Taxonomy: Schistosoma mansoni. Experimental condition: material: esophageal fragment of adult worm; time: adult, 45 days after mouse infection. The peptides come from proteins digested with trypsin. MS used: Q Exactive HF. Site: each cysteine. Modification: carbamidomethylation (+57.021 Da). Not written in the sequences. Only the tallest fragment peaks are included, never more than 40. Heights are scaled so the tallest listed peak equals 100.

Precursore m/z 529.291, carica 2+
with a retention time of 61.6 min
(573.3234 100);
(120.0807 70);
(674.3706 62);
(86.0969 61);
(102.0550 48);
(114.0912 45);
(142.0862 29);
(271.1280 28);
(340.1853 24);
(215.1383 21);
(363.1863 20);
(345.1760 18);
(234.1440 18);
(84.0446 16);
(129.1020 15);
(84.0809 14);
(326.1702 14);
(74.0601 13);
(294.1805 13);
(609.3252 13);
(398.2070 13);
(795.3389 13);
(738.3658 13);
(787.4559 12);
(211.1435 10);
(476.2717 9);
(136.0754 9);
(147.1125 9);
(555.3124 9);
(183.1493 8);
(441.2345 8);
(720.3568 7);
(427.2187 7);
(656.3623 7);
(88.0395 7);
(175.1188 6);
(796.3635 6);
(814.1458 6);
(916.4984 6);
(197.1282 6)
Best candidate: (ac)-VEITPLESK, 99%
PTMs: acetylation on the N-terminus | Bonds covered: 8 of 8 | Protein match: Lupus la ribonucleoprotein, putative (C4QIH2) | Measured neutral mass: 1056.567 Da
Interpreted peaks:
(573.3234 100) <y(5)>;
(120.0807 70) <?>;
(674.3706 62) <y(6)>;
(86.0969 61) <imm(L/I)>;
(102.0550 48) <imm(E)>;
(114.0912 45) <a(1)>;
(142.0862 29) <b(1)>;
(271.1280 28) <b(2)>;
(340.1853 24) <int(PLE)>;
(215.1383 21) <int(IT)>;
(363.1863 20) <y(3)>;
(345.1760 18) <y(3)-H2O>;
(234.1440 18) <y(2)>;
(84.0446 16) <imm(E-H2O)>;
(129.1020 15) <y(1)-H2O>;
(84.0809 14) <imm(K-NH3)>;
(326.1702 14) <?>;
(74.0601 13) <imm(T)>;
(294.1805 13) <?>;
(609.3252 13) <?>;
(398.2070 13) <?>;
(795.3389 13) <?>;
(738.3658 13) <?>;
(787.4559 12) <y(7)>;
(211.1435 10) <int(PL)>;
(476.2717 9) <y(4)>;
(136.0754 9) <?>;
(147.1125 9) <y(1)>;
(555.3124 9) <y(5)-H2O>;
(183.1493 8) <int(PL-CO)>;
(441.2345 8) <int(EITP)>;
(720.3568 7) <?>;
(427.2187 7) <int(PLES)>;
(656.3623 7) <y(6)-H2O>;
(88.0395 7) <?>;
(175.1188 6) <?>;
(796.3635 6) <?>;
(814.1458 6) <?>;
(916.4984 6) <y(8)>;
(197.1282 6) <int(IT-H2O)>